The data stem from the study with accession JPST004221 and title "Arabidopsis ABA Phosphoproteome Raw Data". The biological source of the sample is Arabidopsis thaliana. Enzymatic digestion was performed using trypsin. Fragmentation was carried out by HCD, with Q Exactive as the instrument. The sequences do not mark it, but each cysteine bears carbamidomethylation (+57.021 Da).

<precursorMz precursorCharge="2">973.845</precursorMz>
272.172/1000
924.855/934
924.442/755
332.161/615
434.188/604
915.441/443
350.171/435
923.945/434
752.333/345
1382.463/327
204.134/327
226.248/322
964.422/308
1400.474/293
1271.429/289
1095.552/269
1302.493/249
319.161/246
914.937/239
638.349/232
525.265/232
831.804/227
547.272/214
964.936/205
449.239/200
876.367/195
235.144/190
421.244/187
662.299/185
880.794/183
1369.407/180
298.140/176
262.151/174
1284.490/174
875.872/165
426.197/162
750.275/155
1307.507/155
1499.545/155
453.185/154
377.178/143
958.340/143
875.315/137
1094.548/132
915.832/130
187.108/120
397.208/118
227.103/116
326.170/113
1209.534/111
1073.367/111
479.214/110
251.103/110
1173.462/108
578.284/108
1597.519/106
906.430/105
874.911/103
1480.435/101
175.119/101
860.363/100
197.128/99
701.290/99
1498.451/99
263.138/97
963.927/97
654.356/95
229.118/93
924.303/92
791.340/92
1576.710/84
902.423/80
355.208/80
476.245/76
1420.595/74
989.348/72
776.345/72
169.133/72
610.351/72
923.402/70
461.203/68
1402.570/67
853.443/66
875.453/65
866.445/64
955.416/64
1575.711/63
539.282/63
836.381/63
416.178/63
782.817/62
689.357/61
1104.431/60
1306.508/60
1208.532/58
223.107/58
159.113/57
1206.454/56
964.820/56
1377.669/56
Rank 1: VSYVES[Phospho]EDS[Phospho]EDIDDGK, 0.99
PTMs: phosphorylation on S6 and phosphorylation on S9
Precursor neutral mass: 1945.675 Da
Fragment assignments:
924.855,prec-H3PO4++
332.161,b3-H2O
434.188,y4
350.171,b3
204.134,y2
1400.474,y12-H3PO4
1271.429,y11-H3PO4
319.161,y3
831.804,y14-H3PO4++
547.272,y5
449.239,b4
421.244,a4
662.299,y6
880.794,y14++
1369.407,y11
750.275,y13-H3PO4++
1499.545,y13-H3PO4
958.340,y8
875.315,y15-H3PO4++
187.108,b2
1073.367,y9
479.214,SYVE internal
578.284,b5
1597.519,y13
1480.435,y12-H2O
860.363,y8-H3PO4
1498.451,y12
924.303,y15++
791.340,y7
989.348,b8
776.345,b7-H3PO4
416.178,y4-H2O
1104.431,y10-H3PO4
159.113,a2